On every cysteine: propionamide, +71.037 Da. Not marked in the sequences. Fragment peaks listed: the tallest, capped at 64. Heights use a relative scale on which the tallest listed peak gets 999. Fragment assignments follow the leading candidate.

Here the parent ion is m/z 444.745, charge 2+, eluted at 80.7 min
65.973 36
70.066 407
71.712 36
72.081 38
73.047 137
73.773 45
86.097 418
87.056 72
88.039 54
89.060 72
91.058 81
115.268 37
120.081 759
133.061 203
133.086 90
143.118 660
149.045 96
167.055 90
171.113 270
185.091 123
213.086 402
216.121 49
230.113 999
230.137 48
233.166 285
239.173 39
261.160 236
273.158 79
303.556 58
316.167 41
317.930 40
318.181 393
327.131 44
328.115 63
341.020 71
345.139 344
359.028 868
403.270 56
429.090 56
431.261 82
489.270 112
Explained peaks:
  133.061 y1
  230.113 y2
  345.139 y3
  171.113 b2
  318.181 b3
  431.261 b4
  213.086 y2-NH3
  327.131 y3-H2O
  328.115 y3-NH3
  143.118 a2
  403.270 a4
  233.166 internal LF-CO
  261.160 internal LF
  489.270 internal FIID
  70.066 imm(P)
  86.097 imm(L/I)
  87.056 imm(N)
  88.039 imm(D)
  120.081 imm(F)
Candidate sequences:
  GLFIIDPN - 99%
Modifications: none
Calculated mass: 887.4753 Da
Matched intensity: 72%
Cleavages seen: 6 of 7
Protein match: Thioredoxin-dependent peroxide reductase, mitochondrial (PRDX3, P35705)
Residues: 186-193
Species: Bos taurus
Observed mass: 887.475 Da

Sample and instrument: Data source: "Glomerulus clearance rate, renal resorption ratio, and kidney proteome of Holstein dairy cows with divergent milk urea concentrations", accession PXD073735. Sample origin: Bos taurus. Protease: trypsin. These spectra were measured on Q Exactive HF.